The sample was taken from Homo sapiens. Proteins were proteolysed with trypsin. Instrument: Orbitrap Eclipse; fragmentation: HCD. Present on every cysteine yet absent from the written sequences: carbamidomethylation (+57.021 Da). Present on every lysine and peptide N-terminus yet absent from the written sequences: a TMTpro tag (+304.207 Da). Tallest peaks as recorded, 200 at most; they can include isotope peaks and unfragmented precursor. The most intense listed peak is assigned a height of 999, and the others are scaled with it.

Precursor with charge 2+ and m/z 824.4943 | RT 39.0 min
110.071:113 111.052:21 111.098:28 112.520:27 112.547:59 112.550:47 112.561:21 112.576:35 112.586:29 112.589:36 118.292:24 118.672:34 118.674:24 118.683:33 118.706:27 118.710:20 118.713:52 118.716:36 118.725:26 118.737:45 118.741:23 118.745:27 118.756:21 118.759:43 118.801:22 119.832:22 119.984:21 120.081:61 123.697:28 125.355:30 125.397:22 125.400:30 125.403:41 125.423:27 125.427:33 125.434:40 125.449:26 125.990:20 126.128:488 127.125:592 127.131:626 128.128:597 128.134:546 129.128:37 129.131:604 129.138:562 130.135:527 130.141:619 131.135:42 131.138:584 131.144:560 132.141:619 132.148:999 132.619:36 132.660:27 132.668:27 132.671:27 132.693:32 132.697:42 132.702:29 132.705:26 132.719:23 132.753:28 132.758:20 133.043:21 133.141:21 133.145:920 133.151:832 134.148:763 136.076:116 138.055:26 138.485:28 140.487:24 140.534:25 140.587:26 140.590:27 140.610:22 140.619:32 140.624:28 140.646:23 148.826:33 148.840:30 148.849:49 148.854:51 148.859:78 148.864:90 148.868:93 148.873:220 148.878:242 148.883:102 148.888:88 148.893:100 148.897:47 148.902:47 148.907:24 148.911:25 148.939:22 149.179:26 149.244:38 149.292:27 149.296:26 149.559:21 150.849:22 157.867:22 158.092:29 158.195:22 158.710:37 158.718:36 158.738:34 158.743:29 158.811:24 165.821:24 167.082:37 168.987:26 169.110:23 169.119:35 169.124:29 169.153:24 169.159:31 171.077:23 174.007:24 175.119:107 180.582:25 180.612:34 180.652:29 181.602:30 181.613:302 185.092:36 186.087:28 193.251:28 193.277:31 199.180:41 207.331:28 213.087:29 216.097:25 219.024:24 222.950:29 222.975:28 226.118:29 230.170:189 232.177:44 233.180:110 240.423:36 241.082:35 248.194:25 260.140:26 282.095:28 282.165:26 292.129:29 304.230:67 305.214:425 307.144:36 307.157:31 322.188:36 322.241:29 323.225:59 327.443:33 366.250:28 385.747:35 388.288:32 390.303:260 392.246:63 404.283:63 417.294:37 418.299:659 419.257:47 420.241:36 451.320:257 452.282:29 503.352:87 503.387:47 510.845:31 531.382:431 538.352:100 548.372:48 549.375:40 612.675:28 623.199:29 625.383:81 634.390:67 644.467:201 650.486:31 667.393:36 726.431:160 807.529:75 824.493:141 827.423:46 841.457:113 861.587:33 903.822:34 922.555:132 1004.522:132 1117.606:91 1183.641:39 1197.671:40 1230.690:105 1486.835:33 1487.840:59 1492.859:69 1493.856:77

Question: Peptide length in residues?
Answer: Residue count: 9.

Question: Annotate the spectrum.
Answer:
  451.320 y1 +K
  538.352 y2 +S
  625.383 y3 +S
  726.431 y4 +T
  841.457 y5 +D
  1004.522 y6 +Y
  1117.606 y7 +L
  1230.690 y8 +I
  418.299 b1 +I
  531.382 b2 +I
  644.467 b3 +L
  807.529 b4 +Y
  922.555 b5 +D
  1197.671 b8 +TSS
  390.303 a1
  503.387 a2
  824.493 p^2
  136.076 immonium Y
  305.214 tag ion
  126.128 reporter
  127.125 reporter
  127.131 reporter
  128.128 reporter
  128.134 reporter
  129.128 reporter
  129.131 reporter
  129.138 reporter
  130.135 reporter
  130.141 reporter
  131.135 reporter
  131.138 reporter
  131.144 reporter
  132.141 reporter
  132.148 reporter
  133.141 reporter
  133.145 reporter
  133.151 reporter
  134.148 reporter

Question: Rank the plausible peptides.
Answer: IILYDTSSK (confidence 0.99)

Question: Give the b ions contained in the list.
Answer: b1, b2, b3, b4, b5 and b8.

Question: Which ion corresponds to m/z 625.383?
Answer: It is y3 at m/z 625.383: the last 3 residues (SSK), charge 1+.